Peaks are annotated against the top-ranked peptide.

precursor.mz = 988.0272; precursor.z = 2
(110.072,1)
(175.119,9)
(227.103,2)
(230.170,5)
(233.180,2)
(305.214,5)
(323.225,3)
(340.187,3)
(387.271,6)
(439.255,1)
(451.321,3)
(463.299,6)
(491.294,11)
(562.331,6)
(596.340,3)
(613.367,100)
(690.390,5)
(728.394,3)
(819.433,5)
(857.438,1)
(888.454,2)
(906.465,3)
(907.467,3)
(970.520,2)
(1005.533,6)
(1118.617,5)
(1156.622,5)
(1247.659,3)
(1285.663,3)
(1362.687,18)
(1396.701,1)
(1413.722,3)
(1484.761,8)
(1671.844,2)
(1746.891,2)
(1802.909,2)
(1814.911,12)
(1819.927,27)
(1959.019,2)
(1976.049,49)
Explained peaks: [(175.12, "y1"), (387.27, "y3"), (613.37, "y5"), (728.39, "y6"), (857.44, "y7"), (970.52, "y8"), (1156.62, "y10"), (1285.66, "y11"), (1413.72, "y12"), (1484.76, "y13"), (491.29, "b1"), (562.33, "b2"), (690.39, "b3"), (819.43, "b4"), (906.47, "b5"), (1005.53, "b6"), (1118.62, "b7"), (1247.66, "b8"), (1362.69, "b9"), (596.34, "y5-NH3"), (1396.70, "y12-NH3"), (888.45, "b5-H2O"), (463.30, "a1"), (227.10, "int PE"), (340.19, "int PEL"), (439.26, "int PELV"), (305.21, "intact tag"), (907.47, "b5 M+1")]
Possible sequences: {"[TMTpro]-WAQESVIEDPELVR": "99%"}
Modified residues: a TMTpro tag on the N-terminus; Mass error: +0.8 ppm; Bond coverage: 11 of 13; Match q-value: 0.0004; Protein match: Ryanodine receptor 2 (RYR2, A0A9F5IKN2); Protein positions: 1986-1999; Neutral mass: 1974.040 Da; Order not shown by the fragments: P10-E11, L12-V13

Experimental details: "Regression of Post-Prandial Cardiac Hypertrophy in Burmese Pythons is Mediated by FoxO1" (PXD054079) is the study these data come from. Origin (species): Python bivittatus. Experimental condition: material: heart ventricle tissue; mixed: pooled feeding timepoints (TMT multiplex). The digesting enzyme was trypsin. MS used: Q Exactive HF-X. These are deconvoluted peaks, so an ion of higher charge, the precursor included, can appear at its 1+ m/z.